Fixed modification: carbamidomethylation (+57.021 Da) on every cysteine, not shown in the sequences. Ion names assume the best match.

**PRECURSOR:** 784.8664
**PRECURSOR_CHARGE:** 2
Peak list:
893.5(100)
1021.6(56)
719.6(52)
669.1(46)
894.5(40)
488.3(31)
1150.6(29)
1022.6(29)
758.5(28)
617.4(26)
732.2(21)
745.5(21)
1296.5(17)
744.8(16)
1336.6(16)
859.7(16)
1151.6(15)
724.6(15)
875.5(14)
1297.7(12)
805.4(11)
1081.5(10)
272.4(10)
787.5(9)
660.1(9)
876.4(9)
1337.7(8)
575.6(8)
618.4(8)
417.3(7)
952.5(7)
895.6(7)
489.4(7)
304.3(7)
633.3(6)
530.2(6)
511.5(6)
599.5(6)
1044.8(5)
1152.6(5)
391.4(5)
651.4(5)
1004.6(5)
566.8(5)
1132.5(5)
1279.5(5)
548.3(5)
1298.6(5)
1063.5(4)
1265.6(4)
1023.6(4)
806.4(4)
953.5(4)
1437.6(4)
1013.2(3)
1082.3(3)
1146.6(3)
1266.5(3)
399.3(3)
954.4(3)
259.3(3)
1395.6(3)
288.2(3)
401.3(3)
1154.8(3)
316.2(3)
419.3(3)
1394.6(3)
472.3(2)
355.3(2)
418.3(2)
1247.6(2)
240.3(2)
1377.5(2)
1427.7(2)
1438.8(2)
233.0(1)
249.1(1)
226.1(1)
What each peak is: [(304.3, "y2+"), (417.3, "y3+"), (488.3, "y4+"), (617.4, "y5+"), (893.5, "y7+"), (1021.6, "y8+"), (511.5, "y8++"), (1150.6, "y9+"), (1336.6, "y11+"), (669.1, "y11++"), (719.6, "y12++"), (419.3, "b4+"), (548.3, "b5+"), (805.4, "b7+"), (952.5, "b8+"), (1081.5, "b9+"), (1265.6, "b11+"), (1394.6, "b12+"), (399.3, "y3-H2O+"), (875.5, "y7-H2O+"), (1004.6, "y8-NH3+"), (1132.5, "y9-H2O+"), (660.1, "y11-H2O++"), (530.2, "b5-H2O+"), (787.5, "b7-H2O+"), (1063.5, "b9-H2O+"), (1247.6, "b11-H2O+"), (418.3, "y3+ M+1"), (489.4, "y4+ M+1"), (618.4, "y5+ M+1"), (806.4, "b7+ M+1"), (894.5, "y7+ M+1"), (953.5, "b8+ M+1"), (1022.6, "y8+ M+1"), (1082.3, "b9+ M+1"), (1151.6, "y9+ M+1"), (1266.5, "b11+ M+1"), (1337.7, "y11+ M+1")]
Possible identities: {"MTGEEKEFEAIER": "99%"}
Elemental formula: C66H105N17O25S
Precursor mass error: -0.4 ppm
Bond coverage: 11 of 12
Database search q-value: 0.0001
Protein's organism: Mus musculus
Neutral mass: 1567.718 Da
Order taken from the database: G3-E4

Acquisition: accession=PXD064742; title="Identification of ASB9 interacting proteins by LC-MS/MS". Species sampled: Mus musculus. Sample details: material: testis lysate; treatment: immunoprecipitation with anti-ASB9 antibody; extract: ASB9 immunoprecipitate, in-gel digest. The protein sample was treated with trypsin for digestion. Instrument of acquisition: LTQ Orbitrap Velos. Expect fragment mass errors of up to 0.5 m/z.